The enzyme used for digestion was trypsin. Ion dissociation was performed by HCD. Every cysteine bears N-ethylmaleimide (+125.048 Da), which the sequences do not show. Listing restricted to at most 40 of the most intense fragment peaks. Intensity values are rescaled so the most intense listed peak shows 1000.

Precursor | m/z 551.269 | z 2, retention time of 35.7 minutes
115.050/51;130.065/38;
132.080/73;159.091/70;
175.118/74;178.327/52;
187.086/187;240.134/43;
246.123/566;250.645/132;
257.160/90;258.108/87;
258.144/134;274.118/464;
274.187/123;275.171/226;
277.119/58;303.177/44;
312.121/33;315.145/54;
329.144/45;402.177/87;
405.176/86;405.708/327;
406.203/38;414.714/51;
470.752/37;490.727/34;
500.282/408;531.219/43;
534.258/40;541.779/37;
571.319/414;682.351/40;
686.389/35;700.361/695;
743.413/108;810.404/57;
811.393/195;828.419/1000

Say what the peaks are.
y(1)+ +R 175.118
y(2)+ +V 274.187
y(4)+ +PE 500.282
y(4)++ 250.645
y(5)+ +A 571.319
y(6)+ +E 700.361
y(7)+ +Q 828.419
y(7)++ 414.714
b(2)+ +SW 274.118
b(3)+ +Q 402.177
b(4)+ +E 531.219
y(2)-NH3+ 257.160
y(6)-H2O+ 682.351
y(7)-H2O+ 810.404
y(7)-NH3+ 811.393
y(7)-H2O++ 405.708
y(7)-NH3++ 406.203
a(2)+ 246.123
int. QE 258.108
int. WQ 315.145
int. QEA 329.144
immonium W 159.091

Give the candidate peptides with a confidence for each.
SWQEAPEVR 0.99

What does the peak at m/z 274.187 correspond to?
The peak at m/z 274.187 comes from y(2)+, that is, the last 2 residues (VR), charge 1+.

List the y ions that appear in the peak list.
y1, y2, y4, y5, y6 and y7.

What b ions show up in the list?
b2, b3 and b4.